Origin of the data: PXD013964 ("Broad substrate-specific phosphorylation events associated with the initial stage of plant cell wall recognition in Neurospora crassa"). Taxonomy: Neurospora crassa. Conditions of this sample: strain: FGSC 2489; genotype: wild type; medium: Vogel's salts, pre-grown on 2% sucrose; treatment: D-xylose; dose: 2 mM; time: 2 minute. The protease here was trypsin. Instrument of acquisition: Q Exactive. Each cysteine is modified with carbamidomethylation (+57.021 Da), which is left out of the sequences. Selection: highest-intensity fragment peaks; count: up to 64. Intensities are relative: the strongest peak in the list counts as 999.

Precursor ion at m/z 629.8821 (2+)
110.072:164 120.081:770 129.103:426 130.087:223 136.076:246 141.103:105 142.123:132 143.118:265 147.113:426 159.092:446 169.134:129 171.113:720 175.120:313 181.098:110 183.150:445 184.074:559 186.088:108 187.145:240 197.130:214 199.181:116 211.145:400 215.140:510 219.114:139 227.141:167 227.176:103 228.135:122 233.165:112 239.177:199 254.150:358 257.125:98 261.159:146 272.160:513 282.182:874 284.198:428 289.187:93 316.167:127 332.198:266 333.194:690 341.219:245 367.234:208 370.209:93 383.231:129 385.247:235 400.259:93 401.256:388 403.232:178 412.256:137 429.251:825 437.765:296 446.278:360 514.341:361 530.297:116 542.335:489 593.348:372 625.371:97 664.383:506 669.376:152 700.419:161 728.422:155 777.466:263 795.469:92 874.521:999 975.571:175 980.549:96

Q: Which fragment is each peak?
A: 147.113 (y1); 333.194 (y2); 446.278 (y3); 593.348 (y4); 664.383 (y5); 777.466 (y6); 874.521 (y7); 437.765 (y7++); 975.571 (y8); 171.113 (b2); 284.198 (b3); 385.247 (b4); 129.103 (y1-H2O); 130.087 (y1-NH3); 316.167 (y2-NH3); 429.251 (y3-NH3); 367.234 (b4-H2O); 143.118 (a2); 183.150 (int(PL-CO)); 187.145 (int(LT-CO)); 197.130 (int(LT-H2O)); 211.145 (int(PL)); 215.140 (int(LT)); 219.114 (int(AF)); 233.165 (int(FL-CO)); 254.150 (int(GLT-H2O)); 261.159 (int(FL)); 272.160 (int(GLT)); 282.182 (int(PLA)); 332.198 (int(LAF)); 383.231 (int(TPLA)); 542.335 (int(PLAFL)); 120.081 (immonium F); 159.092 (immonium W)

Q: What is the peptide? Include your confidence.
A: LGLTPLAFLWK
Conf.: 0.99
Not ruled out: none

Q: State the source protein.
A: Diphthine--ammonia ligase (NCU02670, Q7SH59), residues 185 to 195.

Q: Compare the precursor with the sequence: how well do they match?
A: With a calculated m/z of 629.8815, the error comes to +0.9 ppm.

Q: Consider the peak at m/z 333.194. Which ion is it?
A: The peak at m/z 333.194 is assigned to y2, which represents the last 2 residues (WK), charge 1+.